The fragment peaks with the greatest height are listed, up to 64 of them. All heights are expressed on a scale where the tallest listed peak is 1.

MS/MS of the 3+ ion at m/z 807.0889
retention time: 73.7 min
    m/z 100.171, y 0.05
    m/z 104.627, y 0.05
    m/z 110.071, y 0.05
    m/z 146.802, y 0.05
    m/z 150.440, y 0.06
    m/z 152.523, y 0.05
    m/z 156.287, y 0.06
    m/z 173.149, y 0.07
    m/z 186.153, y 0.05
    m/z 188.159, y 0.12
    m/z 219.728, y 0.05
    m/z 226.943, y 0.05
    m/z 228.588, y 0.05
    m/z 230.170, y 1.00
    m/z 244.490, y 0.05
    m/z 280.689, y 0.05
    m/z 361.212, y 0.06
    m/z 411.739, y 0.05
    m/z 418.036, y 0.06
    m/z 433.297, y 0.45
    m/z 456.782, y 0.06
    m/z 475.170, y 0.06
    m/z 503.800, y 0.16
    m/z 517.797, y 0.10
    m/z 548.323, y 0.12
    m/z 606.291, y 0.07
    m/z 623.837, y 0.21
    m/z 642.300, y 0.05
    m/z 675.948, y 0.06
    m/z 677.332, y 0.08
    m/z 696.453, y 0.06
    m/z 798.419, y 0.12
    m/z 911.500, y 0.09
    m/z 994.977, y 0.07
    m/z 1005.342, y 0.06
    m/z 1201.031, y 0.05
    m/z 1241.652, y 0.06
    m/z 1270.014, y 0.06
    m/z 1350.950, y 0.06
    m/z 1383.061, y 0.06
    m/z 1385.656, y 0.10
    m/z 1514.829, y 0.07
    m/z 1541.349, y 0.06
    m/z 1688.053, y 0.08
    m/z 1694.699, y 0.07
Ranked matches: {"[+229.1629]-MGGMAK[+229.1629]PDC[+45.9877]IISYDGK[+229.1629]": "very high"}
Mods: a TMT 6/10/11-plex tag on the N-terminus, a TMT 6/10/11-plex tag on K6, methylthio (MMTS) blocking on C9 and a TMT 6/10/11-plex tag on K16 | Molecular formula: C96[13C]12H178N21[15N]3O29S4 | Calculated monoisotopic mass: 2418.2388 Da | Intensity explained: 54% | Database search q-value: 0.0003
Assigned peaks:
intact tag	230.170
b1	361.212
y2	433.297
int PDC[+45.9877]I	475.170
b6^2	517.797
y3	548.323
b4	606.291
b8^2	623.837
b5	677.332
y5	798.419
y6	911.500
y10	1385.656

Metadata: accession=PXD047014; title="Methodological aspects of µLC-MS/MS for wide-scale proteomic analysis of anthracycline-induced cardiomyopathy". The material is from Oryctolagus cuniculus. The sample: strain: New Zealand White; material: left ventricular myocardium; tmt channels: daunorubicin-treated and saline control, 3 animals each. enzyme=trypsin. Precursors were fragmented using HCD; instrument: Q Exactive.